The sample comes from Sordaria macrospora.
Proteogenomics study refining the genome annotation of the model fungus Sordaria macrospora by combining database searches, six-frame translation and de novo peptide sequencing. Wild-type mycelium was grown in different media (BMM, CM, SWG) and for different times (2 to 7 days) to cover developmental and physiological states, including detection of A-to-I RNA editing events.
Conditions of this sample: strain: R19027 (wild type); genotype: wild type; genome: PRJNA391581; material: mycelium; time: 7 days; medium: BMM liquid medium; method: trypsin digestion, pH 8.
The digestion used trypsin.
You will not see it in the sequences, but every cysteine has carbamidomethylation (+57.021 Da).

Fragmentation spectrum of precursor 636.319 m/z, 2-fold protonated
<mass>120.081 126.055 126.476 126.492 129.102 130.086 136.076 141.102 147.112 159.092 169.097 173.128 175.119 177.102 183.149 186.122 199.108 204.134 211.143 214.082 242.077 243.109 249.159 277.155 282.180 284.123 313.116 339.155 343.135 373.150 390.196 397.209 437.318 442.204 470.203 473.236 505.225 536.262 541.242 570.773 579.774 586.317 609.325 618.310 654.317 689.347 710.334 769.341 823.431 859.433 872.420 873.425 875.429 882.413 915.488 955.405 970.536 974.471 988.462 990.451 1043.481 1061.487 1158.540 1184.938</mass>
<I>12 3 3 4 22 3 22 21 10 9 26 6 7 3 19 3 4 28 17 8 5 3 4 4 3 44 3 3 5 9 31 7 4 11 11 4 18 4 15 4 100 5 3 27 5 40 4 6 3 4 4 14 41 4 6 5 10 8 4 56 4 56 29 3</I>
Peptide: IPADWALDGEGK
Confidence: 0.99
Formula: C57H86N14O19 | Calculated monoisotopic mass: 1270.6194 Da | Matched intensity: 76% | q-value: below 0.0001 | Observed mass: 1270.623 Da | Residues whose order the peaks leave open: G9-E10
Peak labels: 129.102 y1-H2O+, 130.086 y1-NH3+, 141.102 internal PA-CO, 147.112 y1+, 159.092 imm. W, 169.097 internal PA, 183.149 a2+, 186.122 y2-H2O+, 204.134 y2+, 211.143 b2+, 282.180 b3+, 284.123 internal PAD, 373.150 internal ADW, 390.196 y4+, 397.209 b4+, 470.203 internal PADW, 505.225 y5+, 541.242 internal PADWA, 570.773 y11-H2O++, 579.774 y11++, 618.310 y6+, 654.317 b6+, 689.347 y7+, 875.429 y8+, 990.451 y9+, 1043.481 y10-H2O+, 1061.487 y10+, 1158.540 y11+